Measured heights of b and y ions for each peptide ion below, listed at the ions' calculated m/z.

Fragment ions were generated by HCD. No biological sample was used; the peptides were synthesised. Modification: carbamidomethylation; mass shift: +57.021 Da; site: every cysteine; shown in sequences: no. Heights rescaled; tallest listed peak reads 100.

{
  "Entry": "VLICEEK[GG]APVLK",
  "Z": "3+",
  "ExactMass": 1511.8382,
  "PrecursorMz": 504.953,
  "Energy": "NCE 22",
  "data": [[147.113, 2, "y1"], [213.160, 16, "b2"], [260.197, 1, "y2"], [326.244, 1, "b3"], [385.250, 1, "y6++"], [456.318, 6, "y4"], [486.274, 1, "b4"], [514.293, 1, "y8++"], [527.355, 4, "y5"], [594.308, 18, "y9++"], [650.850, 100, "y10++"], [707.392, 28, "y11++"], [769.493, 1, "y6"], [898.536, 1, "y7"], [1027.578, 3, "y8"]]
}

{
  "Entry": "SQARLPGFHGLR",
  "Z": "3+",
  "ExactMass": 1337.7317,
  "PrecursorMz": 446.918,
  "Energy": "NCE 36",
  "data": [[175.119, 43, "y1"], [216.098, 15, "b2"], [222.122, 4, "b4++"], [241.645, 67, "y4++"], [287.135, 2, "b3"], [288.203, 7, "y2"], [315.180, 5, "y5++"], [343.690, 3, "y6++"], [345.224, 100, "y3"], [392.217, 19, "y7++"], [429.235, 1, "b8++"], [443.236, 29, "b4"], [448.759, 1, "y8++"], [482.283, 56, "y4"], [526.809, 6, "y9++"], [556.320, 17, "b5"], [562.328, 54, "y10++"], [626.357, 13, "y11++"], [629.352, 11, "y5"], [686.373, 28, "y6"], [710.394, 42, "b7"], [783.426, 34, "y7"], [857.463, 21, "b8"], [896.510, 8, "y8"]]
}

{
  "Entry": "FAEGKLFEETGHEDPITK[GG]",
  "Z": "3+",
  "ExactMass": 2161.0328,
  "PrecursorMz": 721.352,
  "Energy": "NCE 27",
  "data": [[219.113, 17, "b2"], [261.156, 67, "y1"], [344.187, 9, "y5++"], [348.155, 7, "b3"], [362.203, 87, "y2"], [405.177, 4, "b4"], [477.238, 2, "y7++"], [533.272, 7, "b5"], [572.340, 24, "y4"], [646.356, 12, "b6"], [673.822, 10, "b12++"], [738.344, 12, "b13++"], [758.849, 4, "y12++"], [793.424, 6, "b7"], [795.857, 100, "b14++"], [815.391, 3, "y13++"], [816.410, 2, "y6"], [844.384, 29, "b15++"], [879.439, 5, "y14++"], [900.926, 72, "b16++"], [907.950, 7, "y15++"], [922.467, 8, "b8"], [951.449, 39, "b17++"], [972.471, 9, "y16++"], [1007.989, 3, "y17++"], [1051.510, 6, "b9"], [1152.557, 3, "b10"], [1209.579, 3, "b11"], [1240.580, 2, "y10"], [1590.707, 6, "b14"]]
}

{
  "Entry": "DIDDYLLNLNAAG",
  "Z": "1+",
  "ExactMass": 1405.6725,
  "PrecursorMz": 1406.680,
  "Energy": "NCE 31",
  "data": [[229.118, 19, "b2"], [344.145, 12, "b3"], [459.172, 50, "b4"], [622.235, 100, "b5"], [735.320, 79, "b6"], [848.404, 19, "b7"], [962.447, 11, "b8"], [1075.531, 34, "b9"]]
}

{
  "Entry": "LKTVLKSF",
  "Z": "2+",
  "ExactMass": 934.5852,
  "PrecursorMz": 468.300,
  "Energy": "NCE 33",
  "data": [[166.086, 41, "y1"], [242.186, 100, "b2"], [253.118, 23, "y2"], [343.234, 9, "b3"], [381.213, 46, "y3"], [385.760, 3, "b7++"], [411.758, 25, "y7++"], [442.302, 17, "b4"], [494.297, 30, "y4"], [555.386, 5, "b5"], [593.366, 15, "y5"], [683.481, 4, "b6"], [694.413, 56, "y6"], [822.508, 9, "y7"]]
}

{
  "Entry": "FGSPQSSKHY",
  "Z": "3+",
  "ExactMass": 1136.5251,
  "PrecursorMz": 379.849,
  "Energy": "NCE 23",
  "data": [[182.081, 4, "y1"], [205.097, 9, "b2"], [292.129, 2, "b3"], [319.140, 5, "y2"], [375.182, 1, "y6++"], [423.709, 61, "y7++"], [467.225, 33, "y8++"], [478.733, 2, "b9++"], [495.736, 100, "y9++"], [534.267, 3, "y4"], [621.299, 10, "y5"], [749.358, 2, "y6"], [846.410, 3, "y7"]]
}